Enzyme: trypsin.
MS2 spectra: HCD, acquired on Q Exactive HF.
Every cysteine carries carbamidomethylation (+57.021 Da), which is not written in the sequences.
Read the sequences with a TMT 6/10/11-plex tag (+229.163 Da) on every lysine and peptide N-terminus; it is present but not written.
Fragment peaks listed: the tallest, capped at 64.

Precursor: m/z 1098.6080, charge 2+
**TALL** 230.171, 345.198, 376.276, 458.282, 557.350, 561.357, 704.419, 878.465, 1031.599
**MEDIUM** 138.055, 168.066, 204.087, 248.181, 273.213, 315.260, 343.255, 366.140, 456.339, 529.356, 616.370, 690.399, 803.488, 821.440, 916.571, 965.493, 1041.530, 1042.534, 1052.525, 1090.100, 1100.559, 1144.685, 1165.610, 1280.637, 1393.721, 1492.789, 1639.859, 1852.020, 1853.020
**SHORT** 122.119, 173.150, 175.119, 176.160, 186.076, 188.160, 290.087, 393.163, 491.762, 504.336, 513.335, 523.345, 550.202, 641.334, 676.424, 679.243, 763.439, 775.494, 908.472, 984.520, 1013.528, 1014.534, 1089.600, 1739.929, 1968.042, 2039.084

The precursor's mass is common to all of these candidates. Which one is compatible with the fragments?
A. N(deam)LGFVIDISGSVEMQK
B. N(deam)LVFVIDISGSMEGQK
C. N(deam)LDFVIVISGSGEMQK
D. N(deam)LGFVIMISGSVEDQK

(B)
Matching b and y ions: 5 for A, 22 for B, 12 for C and 5 for D.

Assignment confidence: 99%
Fragment annotation:
230.171: whole tag
345.198: b1
376.276: y1
458.282: b2
504.336: y2
529.356: a3
557.350: b3
561.357: y3
676.424: a4
690.399: y4
704.419: b4
775.494: a5
803.488: b5
821.440: y5
908.472: y6
916.571: b6
965.493: y7
1031.599: b7
1052.525: y8
1089.600: parent-H2O^2
1090.100: parent-NH3^2
1144.685: b8
1165.610: y9
1280.637: y10
1393.721: y11
1492.789: y12
1639.859: y13
1852.020: y15
1853.020: y15 M+1